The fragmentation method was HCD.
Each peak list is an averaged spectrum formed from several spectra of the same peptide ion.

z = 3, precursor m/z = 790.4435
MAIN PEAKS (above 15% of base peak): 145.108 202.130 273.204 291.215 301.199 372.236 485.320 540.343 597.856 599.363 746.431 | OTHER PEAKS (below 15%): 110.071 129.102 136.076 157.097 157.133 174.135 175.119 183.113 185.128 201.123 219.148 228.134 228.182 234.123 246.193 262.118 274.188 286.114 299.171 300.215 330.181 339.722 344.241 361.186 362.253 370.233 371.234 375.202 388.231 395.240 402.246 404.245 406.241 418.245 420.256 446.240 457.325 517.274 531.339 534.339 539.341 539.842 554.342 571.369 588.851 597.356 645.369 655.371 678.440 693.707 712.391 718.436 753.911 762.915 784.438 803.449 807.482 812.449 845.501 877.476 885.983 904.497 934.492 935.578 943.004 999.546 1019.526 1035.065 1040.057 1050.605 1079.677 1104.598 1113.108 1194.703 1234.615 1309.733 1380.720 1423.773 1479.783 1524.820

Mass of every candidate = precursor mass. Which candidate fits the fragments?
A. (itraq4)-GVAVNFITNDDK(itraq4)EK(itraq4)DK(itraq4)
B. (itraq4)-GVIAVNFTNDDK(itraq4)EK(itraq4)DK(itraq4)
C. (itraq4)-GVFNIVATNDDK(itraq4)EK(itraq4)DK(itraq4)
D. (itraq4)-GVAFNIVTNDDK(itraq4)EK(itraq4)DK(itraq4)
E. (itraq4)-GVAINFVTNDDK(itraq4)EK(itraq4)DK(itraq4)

Chosen: E ((itraq4)-GVAINFVTNDDK(itraq4)EK(itraq4)DK(itraq4)). Match counts for b and y ions: 23 for A, 23 for B, 22 for C, 25 for D and 29 for E.

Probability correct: 99%
Fragment ions:
mz,ion
145.108,tag ion
157.133,internal AI-CO
174.135,a1
183.113,internal VT-H2O
185.128,internal AI
201.123,internal VT
202.130,b1
228.134,internal IN
234.123,internal NF-CO
262.118,internal NF
273.204,a2
274.188,y1-NH3
291.215,y1
299.171,internal AIN
301.199,b2
339.722,y3++
344.241,a3
361.186,internal NFV
372.236,b3
375.202,internal INF
388.231,y2-H2O
395.240,y4-H2O++
402.246,internal K(itraq4)E
404.245,y4++
406.241,y2
446.240,internal AINF
457.325,a4
485.320,b4
517.274,internal DK(itraq4)E
531.339,y5-H2O++
540.343,y5++
571.369,a5
588.851,y6-H2O++
597.856,y6++
599.363,b5
655.371,y7++
678.440,y3
712.391,y8++
718.436,a6
746.431,b6
753.911,y9-H2O++
762.915,y9++
784.438,p-H2O+++
803.449,y10-H2O++
807.482,y4
812.449,y10++
845.501,b7
877.476,y11-NH3++
885.983,y11++
934.492,y12-NH3++
943.004,y12++
999.546,y13++
1035.065,y14++
1040.057,b15++
1079.677,y5
1194.703,y6
1309.733,y7
1423.773,y8
1524.820,y9